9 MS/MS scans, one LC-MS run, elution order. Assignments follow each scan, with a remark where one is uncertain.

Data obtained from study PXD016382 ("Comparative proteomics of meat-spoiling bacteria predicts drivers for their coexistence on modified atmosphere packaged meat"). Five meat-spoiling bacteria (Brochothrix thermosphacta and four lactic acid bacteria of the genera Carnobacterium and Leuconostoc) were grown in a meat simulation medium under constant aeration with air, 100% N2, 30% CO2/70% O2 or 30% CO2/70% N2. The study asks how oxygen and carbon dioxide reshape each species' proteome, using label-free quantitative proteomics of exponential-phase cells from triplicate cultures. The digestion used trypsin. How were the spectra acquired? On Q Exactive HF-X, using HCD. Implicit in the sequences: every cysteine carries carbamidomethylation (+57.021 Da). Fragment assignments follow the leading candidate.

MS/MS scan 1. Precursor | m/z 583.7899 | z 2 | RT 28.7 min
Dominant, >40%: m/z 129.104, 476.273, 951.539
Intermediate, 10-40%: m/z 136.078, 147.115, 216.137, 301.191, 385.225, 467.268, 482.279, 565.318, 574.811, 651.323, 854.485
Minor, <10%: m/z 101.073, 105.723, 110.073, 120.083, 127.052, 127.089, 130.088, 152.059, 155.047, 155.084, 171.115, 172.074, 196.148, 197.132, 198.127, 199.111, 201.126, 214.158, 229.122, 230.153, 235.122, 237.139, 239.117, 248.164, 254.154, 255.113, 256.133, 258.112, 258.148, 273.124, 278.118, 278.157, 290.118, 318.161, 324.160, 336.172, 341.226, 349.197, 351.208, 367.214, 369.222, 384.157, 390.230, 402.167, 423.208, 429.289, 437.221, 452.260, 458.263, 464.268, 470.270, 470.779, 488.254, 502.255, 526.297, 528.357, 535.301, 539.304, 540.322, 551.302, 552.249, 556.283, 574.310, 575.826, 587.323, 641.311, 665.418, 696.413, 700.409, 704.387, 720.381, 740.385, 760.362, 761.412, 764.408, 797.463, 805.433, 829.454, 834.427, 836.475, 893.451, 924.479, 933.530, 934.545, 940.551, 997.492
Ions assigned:
423.208 → y3 +TM[Oxidation]R
552.249 → y4 +E
651.323 → y5 +V
764.408 → y6 +I
893.451 → y7 +E
273.124 → b3 +GSQ
402.167 → b4 +E
488.254 → y4-CH4SO
587.323 → y5-CH4SO
700.409 → y6-CH4SO
829.454 → y7-CH4SO
502.255 → y8-H2O²⁺
127.052 → b2-H2O
255.113 → b3-H2O
384.157 → b4-H2O
101.073 → imm(Q)
Proposed peptide: GSQEIVETM[Oxidation]R with an M+1 precursor
Probability correct: 75%
Could also be: none found

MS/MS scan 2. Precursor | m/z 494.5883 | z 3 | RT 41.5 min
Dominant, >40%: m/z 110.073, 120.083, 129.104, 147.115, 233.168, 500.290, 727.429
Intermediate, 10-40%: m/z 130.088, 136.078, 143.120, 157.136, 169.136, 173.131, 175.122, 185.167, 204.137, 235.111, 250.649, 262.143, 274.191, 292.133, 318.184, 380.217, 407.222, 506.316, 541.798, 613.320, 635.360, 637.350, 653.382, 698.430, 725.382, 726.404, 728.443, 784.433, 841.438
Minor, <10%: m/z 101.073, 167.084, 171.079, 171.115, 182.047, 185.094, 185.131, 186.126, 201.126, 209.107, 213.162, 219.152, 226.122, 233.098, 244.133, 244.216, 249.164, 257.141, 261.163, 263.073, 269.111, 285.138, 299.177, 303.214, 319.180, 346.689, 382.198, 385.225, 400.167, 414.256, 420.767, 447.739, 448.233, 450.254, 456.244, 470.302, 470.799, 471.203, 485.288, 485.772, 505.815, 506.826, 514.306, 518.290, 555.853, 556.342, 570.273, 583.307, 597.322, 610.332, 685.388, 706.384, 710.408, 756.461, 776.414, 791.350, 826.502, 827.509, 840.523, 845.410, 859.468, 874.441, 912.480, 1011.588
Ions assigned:
175.122 → y1 +R
274.191 → y2 +V
500.290 → y4 +PE
250.649 → y4²⁺
637.350 → y5 +H
319.180 → y5²⁺
912.480 → y7 +QF
541.798 → y9²⁺ +AV
610.332 → y10²⁺ +H
407.222 → y10³⁺
456.244 → y11³⁺ +F
400.167 → b3 +N[Deamidated]FH
471.203 → b4 +A
570.273 → b5 +V
845.410 → b7 +QF
385.225 → y3-H2O
447.739 → y7-H2O²⁺
448.233 → y7-NH3²⁺
235.111 → a2
299.177 → int. AVQ
101.073 → imm(Q)
110.073 → imm(H)
120.083 → imm(F)
Proposed peptide: N[Deamidated]FHAVQFHPEVR
Probability correct: 98%
Could also be: none found
Precursor error: +14.8 ppm
Share of listed intensity explained: 33%
Residues the ladder does not order: Q6-F7, P9-E10

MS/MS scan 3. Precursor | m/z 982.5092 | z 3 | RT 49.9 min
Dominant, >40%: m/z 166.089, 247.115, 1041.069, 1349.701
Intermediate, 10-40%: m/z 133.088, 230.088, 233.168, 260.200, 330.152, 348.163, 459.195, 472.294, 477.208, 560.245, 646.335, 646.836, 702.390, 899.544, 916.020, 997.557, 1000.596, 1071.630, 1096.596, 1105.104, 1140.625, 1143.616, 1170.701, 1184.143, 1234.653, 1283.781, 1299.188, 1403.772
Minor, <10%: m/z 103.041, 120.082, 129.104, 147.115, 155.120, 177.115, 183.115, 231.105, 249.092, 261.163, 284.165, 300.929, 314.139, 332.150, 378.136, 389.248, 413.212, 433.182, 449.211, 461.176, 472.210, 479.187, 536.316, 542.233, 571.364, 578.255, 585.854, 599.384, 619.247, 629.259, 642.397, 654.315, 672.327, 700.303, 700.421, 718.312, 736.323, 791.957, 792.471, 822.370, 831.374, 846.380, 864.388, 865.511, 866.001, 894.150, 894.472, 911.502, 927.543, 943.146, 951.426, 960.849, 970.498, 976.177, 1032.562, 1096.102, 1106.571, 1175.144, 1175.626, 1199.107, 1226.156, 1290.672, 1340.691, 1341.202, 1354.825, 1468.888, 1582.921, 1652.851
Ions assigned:
147.115 → y1 +K
260.200 → y2 +I
389.248 → y3 +E
599.384 → y5 +PI
899.544 → y8 +GSR
1000.596 → y9 +T
1071.630 → y10 +A
536.316 → y10²⁺
1170.701 → y11 +V
585.854 → y11²⁺
1283.781 → y12 +I
642.397 → y12²⁺
1354.825 → y13 +A
1468.888 → y14 +N
1582.921 → y15 +N
791.957 → y15²⁺
865.511 → y16²⁺ +F
916.020 → y17²⁺ +T
997.557 → y18²⁺ +Y
1041.069 → y19²⁺ +S
1105.104 → y20²⁺ +Q
1140.625 → y21²⁺ +A
1184.143 → y22²⁺ +S
1234.653 → y23²⁺ +T
1299.188 → y24²⁺ +E
1349.701 → y25²⁺ +T
247.115 → b2 +VM[Oxidation]
348.163 → b3 +T
477.208 → b4 +E
578.255 → b5 +T
736.323 → b7 +SA
864.388 → b8 +Q
951.426 → b9 +S
129.104 → y1-H2O
1032.562 → y19-NH3²⁺
1096.102 → y20-H2O²⁺
1096.596 → y20-NH3²⁺
1175.144 → y22-H2O²⁺
1175.626 → y22-NH3²⁺
1226.156 → y23-NH3²⁺
1290.672 → y24-NH3²⁺
1340.691 → y25-H2O²⁺
1341.202 → y25-NH3²⁺
183.115 → b2-CH4SO
284.165 → b3-CH4SO
330.152 → b3-H2O
413.212 → b4-CH4SO
459.195 → b4-H2O
560.245 → b5-H2O
672.327 → b7-CH4SO
718.312 → b7-H2O
846.380 → b8-H2O
449.211 → a4
960.849 → parent-CH4SO³⁺
976.177 → parent-H2O³⁺
249.092 → int. M[Oxidation]T
314.139 → int. TET-H2O
332.150 → int. TET
378.136 → int. M[Oxidation]TE
479.187 → int. M[Oxidation]TET
120.082 → imm(F)
Proposed peptide: VM[Oxidation]TETSAQSYTFNNAIVATGSRPIEIK with an M+1 precursor
Probability correct: 99%
Could also be: none found
Share of listed intensity explained: 66%
Residues the ladder does not order: V1-M2, G20-R22, P23-I24

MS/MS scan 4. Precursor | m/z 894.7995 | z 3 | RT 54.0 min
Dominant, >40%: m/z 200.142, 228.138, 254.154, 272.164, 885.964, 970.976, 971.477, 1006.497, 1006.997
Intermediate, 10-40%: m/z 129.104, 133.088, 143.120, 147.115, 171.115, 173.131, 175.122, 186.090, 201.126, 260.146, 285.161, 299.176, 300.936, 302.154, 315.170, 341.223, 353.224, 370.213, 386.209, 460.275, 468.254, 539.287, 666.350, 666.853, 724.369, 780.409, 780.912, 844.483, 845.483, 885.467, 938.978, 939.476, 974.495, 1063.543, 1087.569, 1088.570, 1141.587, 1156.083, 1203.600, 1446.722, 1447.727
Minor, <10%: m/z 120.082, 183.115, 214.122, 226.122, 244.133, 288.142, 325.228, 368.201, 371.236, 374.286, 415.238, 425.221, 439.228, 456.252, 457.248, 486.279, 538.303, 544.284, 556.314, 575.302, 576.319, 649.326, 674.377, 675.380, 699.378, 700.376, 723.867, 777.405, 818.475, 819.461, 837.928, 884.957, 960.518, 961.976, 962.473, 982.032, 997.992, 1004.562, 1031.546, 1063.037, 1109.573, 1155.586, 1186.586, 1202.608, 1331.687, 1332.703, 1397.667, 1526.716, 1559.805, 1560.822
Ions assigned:
147.115 → y1 +K
374.286 → y3 +KV
818.475 → y7
1397.667 → y12
1526.716 → y13 +E
970.976 → y17²⁺
1006.497 → y18²⁺ +A
1063.037 → y19²⁺ +I
1155.586 → y21²⁺ +NA
171.115 → b2 +GI
272.164 → b3 +T
371.236 → b4 +V
556.314 → b6 +NA
129.104 → y1-H2O
938.978 → y17-CH4SO²⁺
961.976 → y17-H2O²⁺
974.495 → y18-CH4SO²⁺
254.154 → b3-H2O
353.224 → b4-H2O
468.254 → b5-NH3
538.303 → b6-H2O
539.287 → b6-NH3
143.120 → a2
226.122 → int. APG
285.161 → int. VNA
299.176 → int. NAI
302.154 → int. PGF
315.170 → int. TVN
370.213 → int. NAIA
386.209 → int. TVNA
415.238 → int. PGFI
544.284 → int. PGFIE
120.082 → imm(F)
939.476 → y17-CH4SO²⁺ M+1
962.473 → y17-H2O²⁺ M+1
971.477 → y17²⁺ M+1
1006.997 → y18²⁺ M+1
1063.543 → y19²⁺ M+1
1156.083 → y21²⁺ M+1
Proposed peptide: GITVNAIAPGFIETDM[Oxidation]TDELSDKVK with an M+2 precursor
Probability correct: 90%
Could also be: none found
Share of listed intensity explained: 49%
Residues the ladder does not order: G1-I2, N5-A6, P9-I12, T14-D18, E19-D22, K23-V24

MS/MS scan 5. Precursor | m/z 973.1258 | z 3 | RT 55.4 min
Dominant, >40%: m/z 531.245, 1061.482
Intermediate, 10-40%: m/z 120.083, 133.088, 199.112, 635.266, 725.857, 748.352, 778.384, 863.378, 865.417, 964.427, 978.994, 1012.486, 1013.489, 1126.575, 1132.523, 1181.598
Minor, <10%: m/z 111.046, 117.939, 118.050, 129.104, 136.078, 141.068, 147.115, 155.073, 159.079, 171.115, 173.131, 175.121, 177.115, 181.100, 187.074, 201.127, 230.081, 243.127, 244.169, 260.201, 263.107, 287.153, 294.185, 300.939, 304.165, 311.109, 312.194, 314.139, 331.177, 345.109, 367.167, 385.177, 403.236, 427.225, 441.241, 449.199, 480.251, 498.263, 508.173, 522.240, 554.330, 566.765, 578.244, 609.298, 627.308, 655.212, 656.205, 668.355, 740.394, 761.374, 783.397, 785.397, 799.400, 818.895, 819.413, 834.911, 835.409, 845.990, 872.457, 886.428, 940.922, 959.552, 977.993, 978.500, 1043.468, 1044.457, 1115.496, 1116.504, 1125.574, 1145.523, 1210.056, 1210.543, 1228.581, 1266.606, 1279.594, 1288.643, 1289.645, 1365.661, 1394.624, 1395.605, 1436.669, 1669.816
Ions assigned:
175.121 → y1 +R
449.199 → y3 +NC
578.244 → y4 +E
635.266 → y5 +G
748.352 → y6 +L
863.378 → y7 +D
964.427 → y8 +T
1061.482 → y9 +P
531.245 → y9²⁺
1132.523 → y10 +A
566.765 → y10²⁺
1279.594 → y11 +F
1394.624 → y12 +D
187.074 → b2 +GE
385.177 → b4 +PT
498.263 → b5 +L
627.308 → b6 +E
740.394 → b7 +L
761.374 → b14²⁺
818.895 → b15²⁺ +D
1043.468 → y9-H2O
1044.457 → y9-NH3
522.240 → y9-H2O²⁺
1115.496 → y10-NH3
367.167 → b4-H2O
480.251 → b5-H2O
609.298 → b6-H2O
159.079 → a2
171.115 → int. LG
181.100 → int. PT-H2O
199.112 → int. PT
230.081 → int. ND
263.107 → int. FD
294.185 → int. PTL-H2O
312.194 → int. PTL
314.139 → int. PTD
427.225 → int. PTDL
441.241 → int. EPTL
554.330 → int. PTLEL
120.083 → imm(F)
136.078 → imm(Y)
1116.504 → y10-NH3 M+1
Proposed peptide: GEPTLELNDKGGYFDFAPTDLGENCR with an M+2 precursor
Probability correct: 50%
Could also be: GEPTLELN[Deamidated]DKGGYFDFAPTDLGENCR with an M+1 precursor - 45%
A deamidated peptide is hard to tell from a heavier isotope of the unmodified one.

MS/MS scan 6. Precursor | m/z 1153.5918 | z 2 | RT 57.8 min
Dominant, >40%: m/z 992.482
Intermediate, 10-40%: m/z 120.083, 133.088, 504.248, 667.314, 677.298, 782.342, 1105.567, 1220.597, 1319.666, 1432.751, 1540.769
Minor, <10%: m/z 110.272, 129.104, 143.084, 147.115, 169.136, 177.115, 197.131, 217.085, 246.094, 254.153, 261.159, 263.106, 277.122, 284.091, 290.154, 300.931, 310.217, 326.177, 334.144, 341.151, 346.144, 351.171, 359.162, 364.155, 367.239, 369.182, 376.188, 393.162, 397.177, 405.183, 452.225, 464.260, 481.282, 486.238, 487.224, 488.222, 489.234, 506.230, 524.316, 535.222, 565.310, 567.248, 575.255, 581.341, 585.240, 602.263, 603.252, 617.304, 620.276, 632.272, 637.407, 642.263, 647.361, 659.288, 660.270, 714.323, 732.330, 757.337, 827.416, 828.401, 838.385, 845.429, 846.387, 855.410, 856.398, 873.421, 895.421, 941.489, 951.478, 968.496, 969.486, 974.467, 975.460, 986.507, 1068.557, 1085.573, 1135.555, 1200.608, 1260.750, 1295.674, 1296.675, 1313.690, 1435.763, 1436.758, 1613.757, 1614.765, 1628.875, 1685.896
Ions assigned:
147.115 → y1 +K
261.159 → y2 +N
376.188 → y3 +D
504.248 → y4 +Q
667.314 → y5 +Y
782.342 → y6 +D
895.421 → y7 +I
992.482 → y8 +P
1105.567 → y9 +I
1220.597 → y10 +D
1319.666 → y11 +V
1432.751 → y12 +I
1628.875 → y14 +PV
1685.896 → y15 +G
143.084 → b2 +AA
290.154 → b3 +F
405.183 → b4 +D
506.230 → b5 +T
620.276 → b6 +N
677.298 → b7 +G
873.421 → b9 +PV
986.507 → b10 +I
1085.573 → b11 +V
1200.608 → b12 +D
1313.690 → b13 +I
129.104 → y1-H2O
359.162 → y3-NH3
486.238 → y4-H2O
487.224 → y4-NH3
974.467 → y8-H2O
975.460 → y8-NH3
488.222 → b5-H2O
602.263 → b6-H2O
603.252 → b6-NH3
659.288 → b7-H2O
660.270 → b7-NH3
855.410 → b9-H2O
856.398 → b9-NH3
968.496 → b10-H2O
969.486 → b10-NH3
1068.557 → b11-NH3
1295.674 → b13-H2O
1296.675 → b13-NH3
845.429 → a9
169.136 → int. PV-CO
197.131 → int. PV
217.085 → int. DT
254.153 → int. GPV
263.106 → int. FD
310.217 → int. PVI
326.177 → int. DIP
334.144 → int. AFD
346.144 → int. FDT-H2O
364.155 → int. FDT
367.239 → int. GPVI
524.316 → int. PVIVD
617.304 → int. PIDYQ
732.330 → int. PIDYQD
120.083 → imm(F)
Proposed peptide: AAFDTNGPVIVDIPIDYQDNK with an M+1 precursor
Probability correct: 99%
Could also be: none found
Share of listed intensity explained: 78%
Residues the ladder does not order: P8-V9

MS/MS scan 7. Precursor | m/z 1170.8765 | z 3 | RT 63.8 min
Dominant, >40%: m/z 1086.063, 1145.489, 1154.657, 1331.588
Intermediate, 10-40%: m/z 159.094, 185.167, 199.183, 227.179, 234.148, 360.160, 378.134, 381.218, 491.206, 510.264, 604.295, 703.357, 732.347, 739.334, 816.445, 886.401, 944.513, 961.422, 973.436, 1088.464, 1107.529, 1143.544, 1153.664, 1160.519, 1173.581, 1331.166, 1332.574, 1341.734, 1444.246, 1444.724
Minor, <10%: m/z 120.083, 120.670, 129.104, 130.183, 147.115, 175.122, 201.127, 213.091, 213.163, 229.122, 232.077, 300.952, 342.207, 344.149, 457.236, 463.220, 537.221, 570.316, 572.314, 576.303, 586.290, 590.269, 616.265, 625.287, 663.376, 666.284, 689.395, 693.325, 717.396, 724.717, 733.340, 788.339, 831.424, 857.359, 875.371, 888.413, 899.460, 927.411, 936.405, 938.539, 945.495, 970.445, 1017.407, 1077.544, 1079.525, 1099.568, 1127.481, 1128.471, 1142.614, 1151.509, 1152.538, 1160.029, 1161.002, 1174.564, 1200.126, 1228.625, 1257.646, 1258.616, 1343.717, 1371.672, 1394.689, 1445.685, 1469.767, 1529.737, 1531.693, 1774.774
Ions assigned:
147.115 → y1 +K
234.148 → y2 +S
381.218 → y3 +F
510.264 → y4 +E
625.287 → y5 +D
739.334 → y6 +N
886.401 → y7 +F
973.436 → y8 +S
1088.464 → y9 +D
1145.489 → y10 +G
1331.588 → y11 +W
666.284 → y11²⁺
1531.693 → y13 +SL
1774.774 → y16 +GGE
961.422 → y17²⁺ +M[Oxidation]
213.163 → b2 +VI
572.314 → b5 +PDF
703.357 → b6 +M
816.445 → b7 +I
944.513 → b8 +Q
1173.581 → b11 +GGD
1371.672 → b13 +PT
1529.737 → b15 +GT
129.104 → y1-H2O
1127.481 → y10-H2O
1128.471 → y10-NH3
185.167 → a2
360.160 → int. PDF
732.347 → int. PDFMIQ
120.083 → imm(F)
159.094 → imm(W)
Proposed peptide: VIPDFMIQGGDPTGTGM[Oxidation]GGESLWGDSFNDEFSK with an M+3 precursor
Probability correct: 98%
Could also be: none found
Share of listed intensity explained: 39%
Residues the ladder does not order: V1-I2, P3-F5, G9-D11, P12-T13, G14-T15, G18-E20, S21-L22

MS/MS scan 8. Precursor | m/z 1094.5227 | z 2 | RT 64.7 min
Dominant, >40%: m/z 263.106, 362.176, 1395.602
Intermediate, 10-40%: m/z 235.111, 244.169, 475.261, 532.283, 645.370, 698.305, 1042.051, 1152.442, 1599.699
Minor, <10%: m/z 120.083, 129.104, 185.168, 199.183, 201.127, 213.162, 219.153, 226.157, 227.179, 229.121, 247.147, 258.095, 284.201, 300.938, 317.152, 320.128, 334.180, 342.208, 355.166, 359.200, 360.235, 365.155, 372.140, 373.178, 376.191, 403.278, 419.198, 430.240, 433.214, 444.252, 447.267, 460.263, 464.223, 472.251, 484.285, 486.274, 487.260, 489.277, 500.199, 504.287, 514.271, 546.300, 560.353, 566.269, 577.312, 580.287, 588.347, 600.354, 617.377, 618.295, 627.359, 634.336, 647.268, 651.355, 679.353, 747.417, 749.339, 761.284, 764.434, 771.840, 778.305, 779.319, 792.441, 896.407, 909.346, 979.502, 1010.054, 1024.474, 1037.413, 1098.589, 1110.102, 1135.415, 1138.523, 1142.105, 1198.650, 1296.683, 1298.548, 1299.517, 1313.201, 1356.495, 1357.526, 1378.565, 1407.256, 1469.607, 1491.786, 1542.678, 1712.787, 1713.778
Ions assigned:
244.169 → y2 +PK
359.200 → y3 +D
487.260 → y4 +Q
618.295 → y5 +M
749.339 → y6 +M
896.407 → y7 +F
1024.474 → y8 +Q
1138.523 → y9 +N
1298.548 → y10 +C
1395.602 → y11 +P
698.305 → y11²⁺
1542.678 → y12 +F
771.840 → y12²⁺
1599.699 → y13 +G
1712.787 → y14 +L
263.106 → b2 +DF
362.176 → b3 +V
475.261 → b4 +I
588.347 → b5 +L
645.370 → b6 +G
792.441 → b7 +F
129.104 → y1-H2O
226.157 → y2-H2O
1378.565 → y11-NH3
627.359 → b6-H2O
235.111 → a2
334.180 → a3
447.267 → a4
560.353 → a5
617.377 → a6
185.168 → int. VI-CO
199.183 → int. IL-CO
213.162 → int. VI
219.153 → int. FV-CO
227.179 → int. IL
247.147 → int. FV
258.095 → int. PC
284.201 → int. ILG
360.235 → int. FVI
372.140 → int. PCN
500.199 → int. PCNQ
647.268 → int. PCNQF
120.083 → imm(F)
1713.778 → y14 M+1
Proposed peptide: DFVILGFPCNQFMMQDPK with an M+1 precursor
Probability correct: 99%
Could also be: none found
Share of listed intensity explained: 66%
Residues the ladder does not order: D1-F2, P17-K18

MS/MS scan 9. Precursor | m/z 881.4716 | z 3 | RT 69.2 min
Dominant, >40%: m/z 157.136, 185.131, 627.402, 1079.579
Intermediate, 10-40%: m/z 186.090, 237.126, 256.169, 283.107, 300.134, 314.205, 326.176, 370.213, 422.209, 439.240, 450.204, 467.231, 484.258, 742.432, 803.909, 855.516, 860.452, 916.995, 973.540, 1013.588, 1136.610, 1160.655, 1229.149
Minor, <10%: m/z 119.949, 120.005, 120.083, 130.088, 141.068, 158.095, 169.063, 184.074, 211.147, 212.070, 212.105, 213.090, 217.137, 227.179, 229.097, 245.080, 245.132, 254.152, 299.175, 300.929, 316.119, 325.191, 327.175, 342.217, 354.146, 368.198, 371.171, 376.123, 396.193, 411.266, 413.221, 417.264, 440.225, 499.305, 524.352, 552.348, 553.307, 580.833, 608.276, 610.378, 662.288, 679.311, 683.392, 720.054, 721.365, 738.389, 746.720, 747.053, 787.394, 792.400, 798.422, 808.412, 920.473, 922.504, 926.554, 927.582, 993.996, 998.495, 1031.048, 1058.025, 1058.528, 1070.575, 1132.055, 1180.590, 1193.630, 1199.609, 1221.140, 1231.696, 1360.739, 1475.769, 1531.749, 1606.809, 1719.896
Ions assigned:
417.264 → y3 +NRK
627.402 → y5 +PL
314.205 → y5²⁺
742.432 → y6 +D
855.516 → y7 +L
926.554 → y8 +A
1013.588 → y9 +S
1160.655 → y10 +F
580.833 → y10²⁺
1231.696 → y11 +A
1360.739 → y12 +E
1475.769 → y13 +D
738.389 → y13²⁺
1606.809 → y14 +M
803.909 → y14²⁺
1719.896 → y15 +L
860.452 → y15²⁺
916.995 → y16²⁺ +L
973.540 → y17²⁺ +I
1031.048 → y18²⁺ +D
1079.579 → y19²⁺ +P
1136.610 → y20²⁺ +N
1193.630 → y21²⁺ +N
1229.149 → y22²⁺ +A
185.131 → b2 +AL
256.169 → b3 +A
370.213 → b4 +N
484.258 → b5 +N
922.504 → b9
130.088 → y1-NH3
610.378 → y5-NH3
1070.575 → y19-H2O²⁺
467.231 → b5-NH3
679.311 → b7-NH3
792.400 → b8-NH3
157.136 → a2
342.217 → a4
158.095 → int. AN-CO
186.090 → int. AN
211.147 → int. PL
212.105 → int. NP
213.090 → int. PD
227.179 → int. IL
229.097 → int. NN
245.080 → int. DE
299.175 → int. LAN
300.134 → int. ANN
316.119 → int. DEA
325.191 → int. PLN
326.176 → int. PDI
376.123 → int. MDE
413.221 → int. LANN
552.348 → int. PDILL
683.392 → int. PDILLM
120.083 → imm(F)
Proposed peptide: ALANNPDILLMDEAFSALDPLNRK with an M+1 precursor
Probability correct: 99%
Could also be: none found
Share of listed intensity explained: 76%
Residues the ladder does not order: A1-L2, P20-L21, N22-K24